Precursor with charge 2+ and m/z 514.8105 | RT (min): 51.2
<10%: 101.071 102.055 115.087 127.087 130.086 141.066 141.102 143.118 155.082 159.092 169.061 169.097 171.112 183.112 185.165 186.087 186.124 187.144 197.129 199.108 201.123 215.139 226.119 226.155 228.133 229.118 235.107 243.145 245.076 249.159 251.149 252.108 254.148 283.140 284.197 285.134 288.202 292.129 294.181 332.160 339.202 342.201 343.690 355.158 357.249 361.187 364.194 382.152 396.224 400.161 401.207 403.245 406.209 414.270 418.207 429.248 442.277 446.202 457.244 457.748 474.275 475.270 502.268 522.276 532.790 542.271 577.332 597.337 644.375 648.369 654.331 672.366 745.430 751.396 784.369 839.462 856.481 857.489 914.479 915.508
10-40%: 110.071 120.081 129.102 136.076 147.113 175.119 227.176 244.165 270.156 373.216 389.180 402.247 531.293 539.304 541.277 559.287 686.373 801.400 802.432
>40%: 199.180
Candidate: LLGPAYGIPK
Posterior probability: 99%
Alternative assignments: none found
Molecular formula: C50H81N11O12
Theoretical neutral mass: 1027.6066 Da
Precursor error: -0.2 ppm
Matched intensity: 44%
Cleavages seen: 8 of 9
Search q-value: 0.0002
Source protein: acetyl-CoA C-acyltransferase (Mtpbeta, O77466)
Position in protein: 343-352
Neutral mass: 1027.606 Da
Termini: one end was not made by the enzyme
Ions assigned: a2 (199.180); y2 (244.165); y8 (802.432); b2 (227.176); y1-18 (129.102); immonium Y (136.076); int(GPAY) (389.180); y1 (147.113); y7^2+ (373.216); y6 (648.369); y5 (577.332); int(GPA) (226.119); y1-17 (130.086); y4 (414.270); y2-18 (226.155); y7 (745.430); int(PAYGI) (502.268); b3 (284.197); y3 (357.249); int(AYG) (292.129); int(PAY) (332.160); b6-18 (597.337); int(LGPA) (339.202); a7 (644.375); b7 (672.366)

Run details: The specimen is from Drosophila melanogaster. Peptides were produced with trypsin as the protease. The instrument in this experiment was Q Exactive; ions were fragmented by HCD.